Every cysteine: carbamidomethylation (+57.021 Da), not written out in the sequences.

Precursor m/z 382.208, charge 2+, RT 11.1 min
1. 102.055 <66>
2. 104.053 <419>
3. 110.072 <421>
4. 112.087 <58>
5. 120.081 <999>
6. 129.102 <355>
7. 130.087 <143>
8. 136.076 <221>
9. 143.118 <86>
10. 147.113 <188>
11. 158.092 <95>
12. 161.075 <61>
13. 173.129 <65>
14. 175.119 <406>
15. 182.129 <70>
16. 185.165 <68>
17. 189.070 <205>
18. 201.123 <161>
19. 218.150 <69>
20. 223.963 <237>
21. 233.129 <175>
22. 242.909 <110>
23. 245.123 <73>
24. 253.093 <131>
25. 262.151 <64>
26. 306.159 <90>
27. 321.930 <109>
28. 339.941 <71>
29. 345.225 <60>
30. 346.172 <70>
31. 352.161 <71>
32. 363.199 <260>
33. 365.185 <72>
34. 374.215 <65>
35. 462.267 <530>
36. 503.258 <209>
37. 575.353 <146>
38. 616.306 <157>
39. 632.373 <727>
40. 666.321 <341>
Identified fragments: 632.373 = y(6)+ | 462.267 = y(4)+ | 104.053 = immonium M | 175.119 = y(1)+ | 363.199 = y(3)+ | 189.070 = b(2)+ | 575.353 = y(5)+ | 158.092 = y(1)-NH3+ | 245.123 = y(2)-NH3+ | 346.172 = y(3)-NH3+ | 262.151 = y(2)+ | 161.075 = a(2)+ | 112.087 = immonium R-NH3
Putative IDs: {"MGIVTSR": "secure, 99%"}
PTMs: none; Molecular formula: C31H58N10O10S; Monoisotopic mass: 762.4058 Da; Cleavages seen: 6 of 6; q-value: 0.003; Organism: Saccharomyces cerevisiae; Cleavage: one end was not made by the enzyme; Order taken from the database: none

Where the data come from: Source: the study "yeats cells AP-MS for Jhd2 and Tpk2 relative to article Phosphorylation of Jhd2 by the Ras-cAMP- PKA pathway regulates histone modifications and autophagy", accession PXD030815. The biological material was derived from Saccharomyces cerevisiae. Sample conditions: material: affinity-purified protein complexes from cell lysate; medium: YPD rich medium; time: grown to OD600 1.0; extract: anti-FLAG or IgG bead affinity purification, on-bead trypsin digest. The proteins were cleaved with trypsin. Measured on Q Exactive HF (HCD).